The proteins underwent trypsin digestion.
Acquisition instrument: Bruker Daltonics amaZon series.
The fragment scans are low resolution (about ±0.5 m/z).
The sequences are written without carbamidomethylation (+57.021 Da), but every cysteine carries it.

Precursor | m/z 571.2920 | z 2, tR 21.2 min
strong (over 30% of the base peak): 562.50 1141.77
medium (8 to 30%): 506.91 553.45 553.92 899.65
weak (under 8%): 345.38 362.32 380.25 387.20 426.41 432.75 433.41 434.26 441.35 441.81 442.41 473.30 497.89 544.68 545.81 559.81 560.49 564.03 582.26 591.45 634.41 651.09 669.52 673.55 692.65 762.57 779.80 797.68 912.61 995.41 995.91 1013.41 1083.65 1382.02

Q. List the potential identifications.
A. ELHAMSKPTK [near certain]

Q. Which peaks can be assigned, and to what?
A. 345.38 -> y3, 762.57 -> y7, 899.65 -> y8, 506.91 -> y9^2, 582.26 -> b5, 673.55 -> y6-H2O, 362.32 -> b3-H2O, 433.41 -> b4-H2O, 562.50 -> precursor-H2O^2, 434.26 -> b4-H2O isotope

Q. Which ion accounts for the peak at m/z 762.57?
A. m/z 762.57 corresponds to y7, i.e. the last 7 residues (AMSKPTK), charge 1+.